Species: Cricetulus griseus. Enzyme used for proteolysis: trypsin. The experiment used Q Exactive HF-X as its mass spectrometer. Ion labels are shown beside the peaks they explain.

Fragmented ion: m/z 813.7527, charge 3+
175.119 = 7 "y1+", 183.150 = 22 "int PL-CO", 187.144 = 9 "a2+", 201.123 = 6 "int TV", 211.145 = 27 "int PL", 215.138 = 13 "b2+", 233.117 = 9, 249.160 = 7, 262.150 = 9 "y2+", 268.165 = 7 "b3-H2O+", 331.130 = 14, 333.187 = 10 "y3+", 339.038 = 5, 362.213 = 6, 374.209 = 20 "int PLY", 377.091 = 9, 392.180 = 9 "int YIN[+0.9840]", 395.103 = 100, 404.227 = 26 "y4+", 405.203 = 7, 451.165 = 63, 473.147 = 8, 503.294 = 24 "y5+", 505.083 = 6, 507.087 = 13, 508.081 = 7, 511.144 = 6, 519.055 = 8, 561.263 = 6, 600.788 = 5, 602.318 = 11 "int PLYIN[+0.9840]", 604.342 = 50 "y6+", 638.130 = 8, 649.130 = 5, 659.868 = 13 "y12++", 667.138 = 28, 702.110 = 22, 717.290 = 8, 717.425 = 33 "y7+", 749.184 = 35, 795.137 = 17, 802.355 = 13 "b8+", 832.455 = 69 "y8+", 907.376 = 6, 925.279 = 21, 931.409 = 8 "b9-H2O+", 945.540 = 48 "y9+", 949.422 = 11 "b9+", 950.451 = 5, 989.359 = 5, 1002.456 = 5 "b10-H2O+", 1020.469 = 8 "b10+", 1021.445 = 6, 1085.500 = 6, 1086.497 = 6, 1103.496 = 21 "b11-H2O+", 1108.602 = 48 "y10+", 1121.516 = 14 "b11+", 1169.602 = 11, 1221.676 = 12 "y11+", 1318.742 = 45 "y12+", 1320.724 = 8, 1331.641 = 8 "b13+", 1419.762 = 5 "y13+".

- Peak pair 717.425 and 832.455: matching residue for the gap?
  It works out to 115.030, which fits asparagine (N) with deamidation (residue mass 115.027).

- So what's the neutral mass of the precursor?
  Result 2438.236 Da; calc: (m/z − 1.00728) × 3.

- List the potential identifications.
  - ITATDGENFATPLYIN[+0.9840]LTVAASR, 99%

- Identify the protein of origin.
  Protocadherin Fat 1 isoform X1 (Fat1, A0A9J7F397), residues 646 to 668 (other genes whose proteins hold it: 1).

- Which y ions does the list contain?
  y1, y2, y3, y4, y5, y6, y7, y8, y9, y10, y11, y12 and y13.

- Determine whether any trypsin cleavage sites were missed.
  None were missed.